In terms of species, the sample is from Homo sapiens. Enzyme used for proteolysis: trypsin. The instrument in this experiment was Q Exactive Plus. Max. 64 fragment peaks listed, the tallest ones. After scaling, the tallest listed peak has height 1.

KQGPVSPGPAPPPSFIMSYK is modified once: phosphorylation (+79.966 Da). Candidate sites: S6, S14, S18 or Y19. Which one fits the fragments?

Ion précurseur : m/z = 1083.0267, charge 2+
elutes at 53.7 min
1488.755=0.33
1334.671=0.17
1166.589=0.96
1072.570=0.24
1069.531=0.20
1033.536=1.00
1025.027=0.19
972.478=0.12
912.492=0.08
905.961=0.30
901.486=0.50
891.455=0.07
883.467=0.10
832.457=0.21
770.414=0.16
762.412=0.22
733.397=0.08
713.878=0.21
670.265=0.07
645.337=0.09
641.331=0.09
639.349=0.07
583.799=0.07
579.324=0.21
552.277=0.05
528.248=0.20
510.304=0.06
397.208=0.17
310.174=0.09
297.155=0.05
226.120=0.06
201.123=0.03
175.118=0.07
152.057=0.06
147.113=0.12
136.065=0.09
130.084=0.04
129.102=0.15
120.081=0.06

S6 bears the modification, and the peptide is KQGPVS[Phospho]PGPAPPPSFIMSYK. The modification must be on S6, not on S14, to fit y9 at 1069.531, y10 at 1166.589 and y14 at 1488.755. Putting the modification on S6 matches y4 at 528.248, y10 at 1166.589 and y14 at 1488.755; putting it on S18 does not. The signal assigned to y4 at 528.248, y10 at 1166.589 and y14 at 1488.755 is compatible with S6 and not with Y19.

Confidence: 0.99
Fragment assignments: 1166.589 is y10, 901.486 is b10-98, 1488.755 is y14, 905.961 is y18-98^2, 713.878 is b15-98^2, 579.324 is b6-98, 528.248 is y4, 1069.531 is y9, 1334.671 is y12, 397.208 is y3, 770.414 is b16-98^2, 129.102 is y1-18, 147.113 is y1, 972.478 is y8, 310.174 is y2, 641.331 is y5, 733.397 is b8-98, 639.349 is int(PPPSFI), 583.799 is y10^2, 120.081 is imm(F), 510.304 is b5, 226.120 is int(GPA), 297.155 is b3-17, 130.084 is y1-17